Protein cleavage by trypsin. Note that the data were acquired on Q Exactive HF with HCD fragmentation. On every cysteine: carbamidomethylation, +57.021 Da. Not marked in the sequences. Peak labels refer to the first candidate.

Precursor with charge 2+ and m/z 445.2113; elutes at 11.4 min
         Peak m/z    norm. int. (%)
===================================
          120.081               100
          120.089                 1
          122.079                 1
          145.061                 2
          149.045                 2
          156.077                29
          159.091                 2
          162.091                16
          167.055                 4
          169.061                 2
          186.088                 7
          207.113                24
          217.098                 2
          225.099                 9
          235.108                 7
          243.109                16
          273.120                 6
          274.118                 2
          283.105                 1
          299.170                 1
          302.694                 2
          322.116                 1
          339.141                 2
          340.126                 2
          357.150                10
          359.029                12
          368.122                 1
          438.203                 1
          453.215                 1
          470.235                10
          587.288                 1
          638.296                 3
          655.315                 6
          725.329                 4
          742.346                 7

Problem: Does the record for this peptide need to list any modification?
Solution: Modifications to report: none.

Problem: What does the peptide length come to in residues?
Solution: The peptide is 8 residues long.

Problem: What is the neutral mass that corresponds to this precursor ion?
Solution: 888.408 Da, calculated as (m/z − 1.00728) × 2.

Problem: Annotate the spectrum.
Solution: y1 +H (156.077); y2 +S (243.109); y3 +N (357.150); y4 +L (470.235); y6 +GQ (655.315); y7 +S (742.346); b2 +FS (235.108); y2-H2O (225.099); y3-H2O (339.141); y3-NH3 (340.126); y4-NH3 (453.215); y6-NH3 (638.296); y7-NH3 (725.329); b2-H2O (217.098); b3-H2O (274.118); a2 (207.113); internal-SG (145.061); internal-GQ (186.088); internal-SGQ (273.120); internal-GQL (299.170); imm. F (120.081)

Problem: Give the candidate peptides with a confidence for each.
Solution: FSGQLNSH
Assignment confidence: 0.99

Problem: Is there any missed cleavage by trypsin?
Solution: There are none.

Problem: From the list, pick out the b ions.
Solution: b2.